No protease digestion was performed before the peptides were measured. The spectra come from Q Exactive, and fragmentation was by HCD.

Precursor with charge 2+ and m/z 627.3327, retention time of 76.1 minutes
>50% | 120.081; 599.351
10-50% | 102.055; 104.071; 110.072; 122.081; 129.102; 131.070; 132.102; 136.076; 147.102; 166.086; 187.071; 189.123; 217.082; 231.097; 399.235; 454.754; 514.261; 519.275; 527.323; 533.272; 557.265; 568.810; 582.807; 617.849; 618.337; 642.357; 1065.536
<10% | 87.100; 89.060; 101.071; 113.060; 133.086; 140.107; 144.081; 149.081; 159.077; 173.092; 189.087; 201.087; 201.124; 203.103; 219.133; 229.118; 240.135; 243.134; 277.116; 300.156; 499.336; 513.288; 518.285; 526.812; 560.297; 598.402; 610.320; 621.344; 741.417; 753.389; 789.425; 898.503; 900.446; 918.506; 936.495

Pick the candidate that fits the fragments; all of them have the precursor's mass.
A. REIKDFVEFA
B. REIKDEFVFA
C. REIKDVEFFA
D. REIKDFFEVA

The answer is REIKDFFEVA, option D. Matched fragment ions of the b and y series: 5 for A, 4 for B, 5 for C and 8 for D.

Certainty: 99%
Interpreted peaks: 189.12 = y2, 399.24 = b3, 642.36 = b5, 789.43 = b6, 936.50 = b7, 1065.54 = b8, 533.27 = b8²⁺, 582.81 = b9²⁺, 300.16 = y3-H2O, 102.06 = imm E, 120.08 = imm F